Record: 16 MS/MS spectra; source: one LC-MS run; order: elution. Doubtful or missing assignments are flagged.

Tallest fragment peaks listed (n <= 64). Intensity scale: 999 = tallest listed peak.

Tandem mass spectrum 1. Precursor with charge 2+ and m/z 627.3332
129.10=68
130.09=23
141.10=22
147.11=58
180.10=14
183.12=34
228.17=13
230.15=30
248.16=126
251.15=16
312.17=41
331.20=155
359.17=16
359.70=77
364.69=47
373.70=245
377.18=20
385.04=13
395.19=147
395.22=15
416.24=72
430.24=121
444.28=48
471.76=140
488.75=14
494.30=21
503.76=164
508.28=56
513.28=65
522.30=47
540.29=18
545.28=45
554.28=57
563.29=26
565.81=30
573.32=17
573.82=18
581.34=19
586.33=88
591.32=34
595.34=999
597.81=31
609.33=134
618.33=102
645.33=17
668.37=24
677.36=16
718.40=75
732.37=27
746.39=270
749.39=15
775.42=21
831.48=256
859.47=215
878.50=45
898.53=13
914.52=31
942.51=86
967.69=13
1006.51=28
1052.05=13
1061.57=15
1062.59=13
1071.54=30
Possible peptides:
#1 [+26.0157]-REPISHIM[+15.9949]TK (highly likely, 90%)
Calculated mass: 1252.6598 Da | Precursor mass error: -6.3 ppm | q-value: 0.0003
Matched peaks:
147.11  y1
248.16  y2
395.19  y3
508.28  y4
645.33  y5
732.37  y6
942.51  y8
471.76  y8++
1071.54  y9
183.12  b1
312.17  b2
522.30  b4
609.33  b5
746.39  b6
373.70  b6++
859.47  b7
430.24  b7++
1006.51  b8
503.76  b8++
554.28  b9++
129.10  y1-H2O
130.09  y1-NH3
230.15  y2-H2O
331.20  y3-CH4SO
377.18  y3-H2O
444.28  y4-CH4SO
668.37  y6-CH4SO
878.50  y8-CH4SO
591.32  b5-H2O
364.69  b6-H2O++
545.28  b9-H2O++
494.30  a4
581.34  a5
718.40  a6
831.48  a7
595.34  parent-CH4SO++
618.33  parent-H2O++
251.15  int(HI)

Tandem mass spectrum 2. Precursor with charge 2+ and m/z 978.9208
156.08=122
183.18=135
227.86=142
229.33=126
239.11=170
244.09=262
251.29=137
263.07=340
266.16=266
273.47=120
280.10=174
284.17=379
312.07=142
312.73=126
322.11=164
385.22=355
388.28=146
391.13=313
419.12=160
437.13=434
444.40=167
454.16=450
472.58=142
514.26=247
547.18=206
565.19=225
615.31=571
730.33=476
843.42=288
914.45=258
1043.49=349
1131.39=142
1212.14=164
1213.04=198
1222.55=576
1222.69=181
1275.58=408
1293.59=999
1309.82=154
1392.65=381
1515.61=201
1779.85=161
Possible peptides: unidentified

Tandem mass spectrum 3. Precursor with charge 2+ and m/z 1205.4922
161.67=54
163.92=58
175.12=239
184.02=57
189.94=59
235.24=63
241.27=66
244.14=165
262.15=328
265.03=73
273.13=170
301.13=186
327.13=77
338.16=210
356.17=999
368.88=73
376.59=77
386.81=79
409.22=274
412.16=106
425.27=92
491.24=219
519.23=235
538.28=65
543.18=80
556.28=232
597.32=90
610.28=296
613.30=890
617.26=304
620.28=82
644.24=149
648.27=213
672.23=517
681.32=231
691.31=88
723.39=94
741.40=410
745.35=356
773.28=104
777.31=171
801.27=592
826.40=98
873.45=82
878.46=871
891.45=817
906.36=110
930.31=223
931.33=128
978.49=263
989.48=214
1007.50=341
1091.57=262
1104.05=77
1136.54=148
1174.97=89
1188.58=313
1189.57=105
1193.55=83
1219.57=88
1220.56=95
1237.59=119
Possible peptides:
#1 FAHYEEEQDTEEHKGFFSR, carrying an aluminium ion in place of three protons (+23.958 Da) at an undetermined site (highly likely, 90%)
Matched peaks:
175.12  y1
262.15  y2
409.22  y3
556.28  y4
613.30  y5
741.40  y6
878.46  y7
1007.50  y8
1136.54  y9
1237.59  y10
356.17  b3
519.23  b4
672.23  b5
801.27  b6
930.31  b7
244.14  y2-H2O
538.28  y4-H2O
723.39  y6-H2O
1219.57  y10-H2O
1220.56  y10-NH3
338.16  b3-H2O
491.24  a4
644.24  a5
773.28  a6
273.13  int(HY-CO)
301.13  int(HY)

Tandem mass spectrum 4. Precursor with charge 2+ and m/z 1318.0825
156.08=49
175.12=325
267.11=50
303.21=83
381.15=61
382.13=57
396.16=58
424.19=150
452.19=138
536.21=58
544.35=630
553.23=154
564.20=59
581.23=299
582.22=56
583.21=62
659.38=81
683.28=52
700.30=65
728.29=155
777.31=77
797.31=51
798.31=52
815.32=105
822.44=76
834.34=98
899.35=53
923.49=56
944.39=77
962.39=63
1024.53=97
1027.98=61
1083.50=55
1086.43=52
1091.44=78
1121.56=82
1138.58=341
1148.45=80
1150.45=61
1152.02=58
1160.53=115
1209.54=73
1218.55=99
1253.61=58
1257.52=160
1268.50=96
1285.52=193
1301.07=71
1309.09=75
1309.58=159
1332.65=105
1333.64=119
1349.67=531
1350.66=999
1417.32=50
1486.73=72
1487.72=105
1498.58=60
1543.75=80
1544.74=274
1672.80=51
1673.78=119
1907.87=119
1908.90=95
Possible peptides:
#1 AENHEFSFEGHPN[+0.9840]NTTYDQLKR (almost certain, 98%)
Elemental formula: C114H163N33O40 | Calculated mass: 2634.1735 Da | Precursor mass error: -8.7 ppm | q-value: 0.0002
Matched peaks:
175.12  y1
303.21  y2
544.35  y4
659.38  y5
822.44  y6
923.49  y7
1024.53  y8
1138.58  y9
1253.61  y10
1350.66  y11
1487.72  y12
1544.74  y13
1673.78  y14
1907.87  y16
1027.98  y17++
452.19  b4
581.23  b5
728.29  b6
815.32  b7
962.39  b8
1091.44  b9
1148.45  b10
1285.52  b11
1121.56  y9-NH3
1332.65  y11-H2O
1333.64  y11-NH3
1083.50  y18-H2O++
1152.02  y19-H2O++
1209.54  y20-NH3++
564.20  b5-NH3
797.31  b7-H2O
798.31  b7-NH3
944.39  b8-H2O
1268.50  b11-NH3
683.28  b12-NH3++
424.19  a4
553.23  a5
700.30  a6
1257.52  a11
1309.09  parent-H2O++
1309.58  parent-NH3++
267.11  int(HE)
381.15  int(ENH)

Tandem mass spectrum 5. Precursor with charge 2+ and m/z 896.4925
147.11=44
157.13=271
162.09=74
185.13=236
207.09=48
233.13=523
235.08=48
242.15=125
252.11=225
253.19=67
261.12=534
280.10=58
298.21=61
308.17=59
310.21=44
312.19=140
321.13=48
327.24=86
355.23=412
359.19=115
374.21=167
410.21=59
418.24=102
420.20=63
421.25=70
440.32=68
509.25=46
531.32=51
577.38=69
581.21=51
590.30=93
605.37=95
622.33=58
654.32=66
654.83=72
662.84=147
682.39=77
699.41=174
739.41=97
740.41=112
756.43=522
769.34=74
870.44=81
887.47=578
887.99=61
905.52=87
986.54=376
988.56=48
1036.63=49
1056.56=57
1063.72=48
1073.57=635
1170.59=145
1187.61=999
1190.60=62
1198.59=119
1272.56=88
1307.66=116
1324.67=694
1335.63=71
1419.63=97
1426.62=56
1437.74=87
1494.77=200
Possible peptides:
#1 AIIGIHNSVMGPALGGTR[+28.0313] (highly likely, 85%)
Elemental formula: C78H134N24O22S | Calculated mass: 1790.9825 Da | Precursor mass error: -6.7 ppm | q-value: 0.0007
Matched peaks:
418.24  y4
531.32  y5
699.41  y7
756.43  y8
887.47  y9
986.54  y10
1073.57  y11
1187.61  y12
1324.67  y13
662.84  y13++
1437.74  y14
1494.77  y15
185.13  b2
298.21  b3
355.23  b4
605.37  b6
905.52  b9
682.39  y7-NH3
739.41  y8-NH3
870.44  y9-NH3
1170.59  y12-NH3
1307.66  y13-NH3
654.32  y13-NH3++
622.33  b13-H2O++
157.13  a2
327.24  a4
577.38  a6
242.15  int(ALG)
252.11  int(HN)
308.17  int(GIH)
421.25  int(IGIH)
654.83  y13-NH3++ 13C

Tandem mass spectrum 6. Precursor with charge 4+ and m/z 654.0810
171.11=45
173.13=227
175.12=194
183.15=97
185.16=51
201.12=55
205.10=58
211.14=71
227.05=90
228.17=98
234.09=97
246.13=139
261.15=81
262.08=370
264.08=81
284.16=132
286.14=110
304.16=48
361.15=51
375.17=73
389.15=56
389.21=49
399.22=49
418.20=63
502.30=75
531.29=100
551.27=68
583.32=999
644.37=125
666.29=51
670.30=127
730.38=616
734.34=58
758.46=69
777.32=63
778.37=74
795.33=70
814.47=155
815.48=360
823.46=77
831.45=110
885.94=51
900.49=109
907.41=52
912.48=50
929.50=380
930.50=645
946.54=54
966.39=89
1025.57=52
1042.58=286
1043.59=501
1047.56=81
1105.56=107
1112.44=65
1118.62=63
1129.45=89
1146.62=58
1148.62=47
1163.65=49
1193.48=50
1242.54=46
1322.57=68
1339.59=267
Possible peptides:
#1 RIPTDFIGFVKPLYGNEDH[+15.9949]HNK (less likely, 35%)
#2 RIPTDFIGFVKPLYGNEDHH[+15.9949]NK (less likely, 35%)
Same sequence; the site is what is uncertain.
Matched peaks, assuming the first:
261.15  y2
551.27  y4
666.29  y5
795.33  y6
966.39  y8
1129.45  y9
1242.54  y10
1339.59  y11
670.30  y11++
734.34  y12++
885.94  y15++
583.32  b5
730.38  b6
900.49  b8
1047.56  b9
1146.62  b10
777.32  y6-H2O
1112.44  y9-NH3
1322.57  y11-NH3
175.12  b3-H2O++
1118.62  a10
171.11  int(IG)
183.15  int(IP-CO)
205.10  int(GF)
211.14  int(IP)
228.17  int(VK)
304.16  int(GFV)
502.30  int(KPLY)

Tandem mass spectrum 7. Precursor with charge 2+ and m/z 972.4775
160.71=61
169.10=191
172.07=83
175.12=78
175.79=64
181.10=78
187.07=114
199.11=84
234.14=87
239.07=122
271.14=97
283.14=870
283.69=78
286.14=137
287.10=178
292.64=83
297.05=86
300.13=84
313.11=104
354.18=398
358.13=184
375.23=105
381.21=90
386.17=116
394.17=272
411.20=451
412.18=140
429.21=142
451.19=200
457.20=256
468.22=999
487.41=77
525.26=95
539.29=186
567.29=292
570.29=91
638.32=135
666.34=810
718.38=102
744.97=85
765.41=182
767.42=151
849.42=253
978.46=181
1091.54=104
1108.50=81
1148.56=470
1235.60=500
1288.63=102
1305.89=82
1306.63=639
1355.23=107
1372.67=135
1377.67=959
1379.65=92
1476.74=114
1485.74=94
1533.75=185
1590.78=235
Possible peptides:
#1 [+26.0157]-AANAGGVAASGLEMTQNSIR (highly likely, 90%)
Calculated mass: 1942.9531 Da | Precursor mass error: -6.5 ppm | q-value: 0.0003
Matched peaks:
175.12  y1
375.23  y3
718.38  y6
849.42  y7
978.46  y8
1091.54  y9
1148.56  y10
1235.60  y11
1306.63  y12
1377.67  y13
1476.74  y14
1533.75  y15
1590.78  y16
169.10  b2
283.14  b3
354.18  b4
411.20  b5
468.22  b6
567.29  b7
638.32  b8
1288.63  y12-H2O
394.17  b5-NH3
451.19  b6-NH3
539.29  a7
300.13  int(NAGG)

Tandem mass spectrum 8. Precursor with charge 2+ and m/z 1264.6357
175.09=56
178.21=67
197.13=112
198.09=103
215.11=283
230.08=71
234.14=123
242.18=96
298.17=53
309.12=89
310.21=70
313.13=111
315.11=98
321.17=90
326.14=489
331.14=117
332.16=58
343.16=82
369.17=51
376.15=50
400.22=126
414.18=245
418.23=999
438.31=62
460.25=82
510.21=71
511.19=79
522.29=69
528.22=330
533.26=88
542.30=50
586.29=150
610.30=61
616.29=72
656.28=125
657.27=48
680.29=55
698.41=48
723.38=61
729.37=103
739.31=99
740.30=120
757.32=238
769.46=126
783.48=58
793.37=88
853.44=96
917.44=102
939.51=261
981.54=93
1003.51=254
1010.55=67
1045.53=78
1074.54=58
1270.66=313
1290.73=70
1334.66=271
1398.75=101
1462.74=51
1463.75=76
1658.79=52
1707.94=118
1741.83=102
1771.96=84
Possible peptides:
#1 [+42.0106]-NGQWQTPVIKPYAPILM[+15.9949]DPSSK (highly likely, 85%)
Elemental formula: C115H178N28O34S | Calculated mass: 2527.2781 Da | Precursor mass error: -8.4 ppm | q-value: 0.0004
Matched peaks:
234.14  y2
321.17  y3
418.23  y4
533.26  y5
680.29  y6
793.37  y7
1003.51  y9
1074.54  y10
1334.66  y12
1771.96  y16
528.22  b4
656.28  b5
757.32  b6
400.22  y4-H2O
616.29  y6-CH4SO
729.37  y7-CH4SO
939.51  y9-CH4SO
1010.55  y10-CH4SO
610.30  y11-H2O++
1270.66  y12-CH4SO
1398.75  y13-CH4SO
510.21  b4-H2O
511.19  b4-NH3
739.31  b6-H2O
197.13  int(PV)
242.18  int(IK)
298.17  int(TPV)
310.21  int(PVI)
332.16  int(PYA)
376.15  int(LM[+15.9949]D)
438.31  int(PVIK)
460.25  int(KPYA)
542.30  int(PYAPI)
586.29  int(PILM[+15.9949]D)

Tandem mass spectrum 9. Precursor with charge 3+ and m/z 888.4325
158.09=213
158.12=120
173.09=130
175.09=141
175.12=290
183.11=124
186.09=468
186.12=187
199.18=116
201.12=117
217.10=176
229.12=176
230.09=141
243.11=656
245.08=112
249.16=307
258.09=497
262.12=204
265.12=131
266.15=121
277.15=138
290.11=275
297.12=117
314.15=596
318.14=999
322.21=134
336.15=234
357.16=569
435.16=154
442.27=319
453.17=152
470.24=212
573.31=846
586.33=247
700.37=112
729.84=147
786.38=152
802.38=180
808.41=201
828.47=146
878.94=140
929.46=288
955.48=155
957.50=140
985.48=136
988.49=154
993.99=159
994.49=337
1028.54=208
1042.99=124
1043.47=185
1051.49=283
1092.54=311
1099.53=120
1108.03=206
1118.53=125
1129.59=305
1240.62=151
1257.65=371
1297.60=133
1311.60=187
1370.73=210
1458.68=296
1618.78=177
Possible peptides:
#1 ATYLIDETGKIFH[+57.0215]ESVNDMPLGR (more likely than not, 75%)
Matched peaks:
175.12  y1
442.27  y4
573.31  y5
802.38  y7
988.49  y9
1311.60  y11
1458.68  y12
729.84  y12++
786.38  y13++
878.94  y15++
929.46  y16++
993.99  y17++
1051.49  y18++
1108.03  y19++
173.09  b2
336.15  b3
1092.54  b10
158.09  y1-NH3
1099.53  y10-H2O
985.48  y17-NH3++
1042.99  y18-NH3++
318.14  b3-H2O
994.49  y17++ 13C

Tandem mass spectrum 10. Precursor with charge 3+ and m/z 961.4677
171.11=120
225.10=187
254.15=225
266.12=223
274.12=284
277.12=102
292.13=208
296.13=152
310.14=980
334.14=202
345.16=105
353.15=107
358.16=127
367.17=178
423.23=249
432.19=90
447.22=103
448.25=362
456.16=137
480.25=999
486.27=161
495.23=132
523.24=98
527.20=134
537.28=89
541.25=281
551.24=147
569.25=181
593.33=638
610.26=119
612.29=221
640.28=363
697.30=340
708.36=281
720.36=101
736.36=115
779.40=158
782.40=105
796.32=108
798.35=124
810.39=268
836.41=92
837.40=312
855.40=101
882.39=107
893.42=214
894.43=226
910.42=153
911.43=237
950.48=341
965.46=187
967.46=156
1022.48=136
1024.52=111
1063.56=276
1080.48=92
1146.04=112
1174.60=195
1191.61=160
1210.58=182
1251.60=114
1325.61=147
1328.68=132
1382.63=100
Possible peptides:
#1 IC[+57.0215]ASHAGLTLGEDGATHQILEDIGLM[+31.9898]K (highly likely, 90%)
Elemental formula: C121H200N34O43S2 | Calculated mass: 2881.3950 Da | Precursor mass error: -4.8 ppm | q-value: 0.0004
Matched peaks:
310.14  y2
423.23  y3
480.25  y4
593.33  y5
708.36  y6
837.40  y7
950.48  y8
1063.56  y9
1191.61  y10
1328.68  y11
779.40  y14++
274.12  b2
345.16  b3
432.19  b4
569.25  b5
640.28  b6
697.30  b7
810.39  b8
911.43  b9
1024.52  b10
1210.58  b12
1325.61  b13
1382.63  b14
910.42  b18++
292.13  y2-H2O
1174.60  y10-NH3
551.24  b5-H2O
893.42  b9-H2O
541.25  a5
612.29  a6
782.40  a8
171.11  int(GL)
225.10  int(SH)
266.12  int(HQ)
277.12  int(LM[+31.9898])
296.13  int(ASH)
334.14  int(GLM[+31.9898])
353.15  int(SHAG)
358.16  int(LED)
367.17  int(THQ)
447.22  int(IGLM[+31.9898])
456.16  int(C[+57.0215]ASH)
894.43  b9-H2O 13C

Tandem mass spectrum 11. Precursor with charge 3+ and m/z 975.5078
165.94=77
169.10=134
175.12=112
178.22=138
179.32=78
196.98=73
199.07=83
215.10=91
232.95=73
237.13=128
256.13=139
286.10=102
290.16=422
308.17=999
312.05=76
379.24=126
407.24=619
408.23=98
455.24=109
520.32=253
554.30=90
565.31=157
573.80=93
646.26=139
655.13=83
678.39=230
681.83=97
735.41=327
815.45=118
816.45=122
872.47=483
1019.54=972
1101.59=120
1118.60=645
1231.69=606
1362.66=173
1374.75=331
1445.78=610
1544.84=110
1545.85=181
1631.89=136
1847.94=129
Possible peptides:
#1 GIHVINTPASSSESVAE[+14.0157]LVFGHLFSGVR (highly likely, 90%)
Elemental formula: C131H206N36O40 | Calculated mass: 2923.5192 Da | Precursor mass error: -6.0 ppm | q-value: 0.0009
Matched peaks:
175.12  y1
565.31  y5
678.39  y6
815.45  y7
408.23  y7++
872.47  y8
1019.54  y9
1118.60  y10
1231.69  y11
1374.75  y12
1445.78  y13
1544.84  y14
1631.89  y15
816.45  y15++
1847.94  y17
308.17  b3
407.24  b4
520.32  b5
735.41  b7
1101.59  y10-NH3
290.16  b3-H2O
573.80  b12-H2O++
1362.66  b14-H2O
681.83  b14-H2O++
379.24  a4
169.10  int(PA)
215.10  int(AE[+14.0157])
237.13  int(HV)
256.13  int(PAS)
455.24  int(FGHL)
1545.85  y14 13C

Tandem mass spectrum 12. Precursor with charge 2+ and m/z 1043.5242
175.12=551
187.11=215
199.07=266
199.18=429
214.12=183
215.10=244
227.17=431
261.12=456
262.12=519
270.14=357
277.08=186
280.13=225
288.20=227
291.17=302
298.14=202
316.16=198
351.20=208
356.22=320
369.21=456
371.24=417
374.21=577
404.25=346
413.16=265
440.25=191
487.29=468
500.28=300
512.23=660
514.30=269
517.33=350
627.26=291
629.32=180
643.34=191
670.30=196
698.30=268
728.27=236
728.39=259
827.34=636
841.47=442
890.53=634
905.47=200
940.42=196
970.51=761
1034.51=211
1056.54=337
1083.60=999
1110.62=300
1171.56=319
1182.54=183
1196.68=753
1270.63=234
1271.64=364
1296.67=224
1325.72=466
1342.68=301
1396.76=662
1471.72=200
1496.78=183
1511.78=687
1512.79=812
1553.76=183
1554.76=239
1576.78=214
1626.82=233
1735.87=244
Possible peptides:
#1 IIELM[+15.9949]EAVDNWIEE[+14.0157]PVR (about even, 45%)
#2 IIELM[+15.9949]EAVDNWIE[+14.0157]EPVR (about even, 40%)
Same sequence; the site is what is uncertain.
Matched peaks, assuming the first:
175.12  y1
371.24  y3
514.30  y4
643.34  y5
1056.54  y8
1171.56  y9
1270.63  y10
227.17  b2
356.22  b3
1553.76  y13-CH4SO
1554.76  b13-H2O
199.18  a2
1034.51  parent-H2O++
1271.64  y10 13C

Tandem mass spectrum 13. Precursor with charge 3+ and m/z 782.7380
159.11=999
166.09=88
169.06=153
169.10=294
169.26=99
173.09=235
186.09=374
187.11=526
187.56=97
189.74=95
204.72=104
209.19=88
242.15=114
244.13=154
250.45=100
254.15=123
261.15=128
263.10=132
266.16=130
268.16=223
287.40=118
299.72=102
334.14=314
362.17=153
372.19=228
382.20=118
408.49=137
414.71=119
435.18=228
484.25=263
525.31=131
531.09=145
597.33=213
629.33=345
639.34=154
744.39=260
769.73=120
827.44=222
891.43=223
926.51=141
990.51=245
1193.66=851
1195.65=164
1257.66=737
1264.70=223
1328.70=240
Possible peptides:
#1 SVGQITAFDVAPAVVM[+15.9949]FLGE[+14.0157]HK (highly likely, 85%)
Elemental formula: C107H168N26O31S | Calculated mass: 2345.2090 Da | Precursor mass error: -7.1 ppm | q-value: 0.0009
Matched peaks:
484.25  y4
597.33  y5
744.39  y6
891.43  y7
990.51  y8
629.33  y11++
1328.70  y12
187.11  b2
244.13  b3
372.19  b4
266.16  y2-H2O
827.44  y7-CH4SO
926.51  y8-CH4SO
1193.66  y11-CH4SO
1264.70  y12-CH4SO
169.10  b2-H2O
639.34  b7-H2O
159.11  a2
173.09  int(TA)
186.09  int(GQ)
242.15  int(QI)
263.10  int(FD)
268.16  int(VAP)
334.14  int(AFD)
362.17  int(FDV)
435.18  int(TAFD)

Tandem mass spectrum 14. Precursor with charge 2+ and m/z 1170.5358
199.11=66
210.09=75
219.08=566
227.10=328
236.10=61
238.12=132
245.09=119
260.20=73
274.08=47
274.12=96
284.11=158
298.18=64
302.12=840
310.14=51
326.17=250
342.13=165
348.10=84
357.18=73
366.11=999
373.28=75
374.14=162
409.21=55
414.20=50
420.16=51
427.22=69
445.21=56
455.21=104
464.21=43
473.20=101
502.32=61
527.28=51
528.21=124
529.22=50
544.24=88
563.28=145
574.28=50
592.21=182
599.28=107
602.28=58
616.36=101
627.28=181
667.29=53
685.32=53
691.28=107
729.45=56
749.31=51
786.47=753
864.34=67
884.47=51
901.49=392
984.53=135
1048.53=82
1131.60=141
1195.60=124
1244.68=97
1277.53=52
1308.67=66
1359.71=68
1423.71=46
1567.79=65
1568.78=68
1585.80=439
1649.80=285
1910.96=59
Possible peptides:
#1 MAM[+31.9898]PEVPEDIFM[+15.9949]DGLNELLK (more likely than not, 75%)
#2 M[+31.9898]AMPEVPEDIFM[+15.9949]DGLNELLK (less likely, 15%)
Same sequence; the site is what is uncertain.
Matched peaks, assuming the first:
260.20  y2
373.28  y3
502.32  y4
616.36  y5
729.45  y6
786.47  y7
901.49  y8
1048.53  y9
1195.60  y10
1308.67  y11
1423.71  y12
1649.80  y14
366.11  b3
592.21  b5
691.28  b6
884.47  y8-NH3
984.53  y9-CH4SO
1131.60  y10-CH4SO
1244.68  y11-CH4SO
1359.71  y12-CH4SO
1585.80  y14-CH4SO
1910.96  y17-CH4SO
348.10  b3-H2O
326.17  int(PEV)
342.13  int(PED)
357.18  int(LNE)
414.20  int(GLNE)
455.21  int(EVPE)
602.28  int(PEDIF)
667.29  int(PEVPED)
749.31  int(PEDIFM[+15.9949])

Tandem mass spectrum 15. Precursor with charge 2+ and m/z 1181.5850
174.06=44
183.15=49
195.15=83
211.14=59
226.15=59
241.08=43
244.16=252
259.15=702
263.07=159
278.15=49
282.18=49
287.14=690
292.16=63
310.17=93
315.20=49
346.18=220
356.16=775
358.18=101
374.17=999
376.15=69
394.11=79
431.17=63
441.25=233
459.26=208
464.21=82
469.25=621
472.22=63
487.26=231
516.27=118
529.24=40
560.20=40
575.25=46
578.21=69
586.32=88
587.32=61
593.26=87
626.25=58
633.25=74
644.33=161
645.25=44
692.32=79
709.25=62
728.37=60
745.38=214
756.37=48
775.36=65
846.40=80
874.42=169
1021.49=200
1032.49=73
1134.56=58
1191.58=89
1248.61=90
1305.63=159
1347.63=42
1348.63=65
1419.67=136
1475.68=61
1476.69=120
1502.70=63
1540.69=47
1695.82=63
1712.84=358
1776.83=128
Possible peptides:
#1 [+42.0106]-MLSIVPLM[+15.9949]NGGGLFETGAGGSAPK (highly likely, 90%)
Elemental formula: C103H168N26O33S2 | Calculated mass: 2361.1709 Da | Precursor mass error: -6.5 ppm | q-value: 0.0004
Matched peaks:
244.16  y2
315.20  y3
459.26  y5
516.27  y6
587.32  y7
644.33  y8
745.38  y9
874.42  y10
1021.49  y11
1134.56  y12
1191.58  y13
1248.61  y14
1305.63  y15
1419.67  y16
1776.83  y19
174.06  b1
287.14  b2
374.17  b3
487.26  b4
586.32  b5
226.15  y2-H2O
1502.70  y17-CH4SO
1712.84  y19-CH4SO
356.16  b3-H2O
469.25  b4-H2O
259.15  a2
346.18  a3
183.15  int(PL-CO)
211.14  int(PL)
358.18  int(PLM[+15.9949])
472.22  int(PLM[+15.9949]N)
529.24  int(PLM[+15.9949]NG)

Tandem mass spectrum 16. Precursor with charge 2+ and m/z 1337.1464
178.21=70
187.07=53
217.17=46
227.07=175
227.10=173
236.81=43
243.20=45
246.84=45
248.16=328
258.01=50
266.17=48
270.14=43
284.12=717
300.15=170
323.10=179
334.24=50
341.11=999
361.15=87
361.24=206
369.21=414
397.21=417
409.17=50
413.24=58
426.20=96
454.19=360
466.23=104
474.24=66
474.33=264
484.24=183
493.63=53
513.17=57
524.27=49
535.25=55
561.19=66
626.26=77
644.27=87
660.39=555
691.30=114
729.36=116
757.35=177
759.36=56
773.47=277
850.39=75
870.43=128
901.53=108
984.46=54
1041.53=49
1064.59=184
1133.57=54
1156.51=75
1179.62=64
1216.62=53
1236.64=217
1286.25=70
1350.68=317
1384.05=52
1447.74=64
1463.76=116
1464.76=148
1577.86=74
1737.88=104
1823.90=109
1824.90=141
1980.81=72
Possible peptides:
#1 EN[-17.0265]NLPEGISC[+57.0215]LINGDYQIGELLTK (about even, 50%)
#2 ENN[-17.0265]LPEGISC[+57.0215]LINGDYQIGELLTK (less likely, 20%)
Same sequence; the site is what is uncertain.
Matched peaks, assuming the first:
248.16  y2
361.24  y3
474.33  y4
660.39  y6
773.47  y7
901.53  y8
1064.59  y9
1179.62  y10
1236.64  y11
1350.68  y12
1463.76  y13
1823.90  y16
227.07  b2
341.11  b3
454.19  b4
850.39  b8
323.10  b3-H2O
426.20  a4
187.07  int(EG)
227.10  int(PE)
284.12  int(PEG)
300.15  int(EGI)
361.15  int(ISC[+57.0215])
397.21  int(LPEG)
413.24  int(IGEL)
474.24  int(ISC[+57.0215]L)
484.24  int(PEGIS)
644.27  int(PEGISC[+57.0215])
1464.76  y13 13C
1824.90  y16 13C

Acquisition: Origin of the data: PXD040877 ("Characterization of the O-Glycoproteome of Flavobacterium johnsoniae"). Sample source (organism): Flavobacterium johnsoniae UW101. Conditions of this sample: strain: UW101; material: soluble fraction; extract: SDS-PAGE gel bands, trypsin digest. Protein cleavage by trypsin. MS used: Orbitrap Fusion Lumos.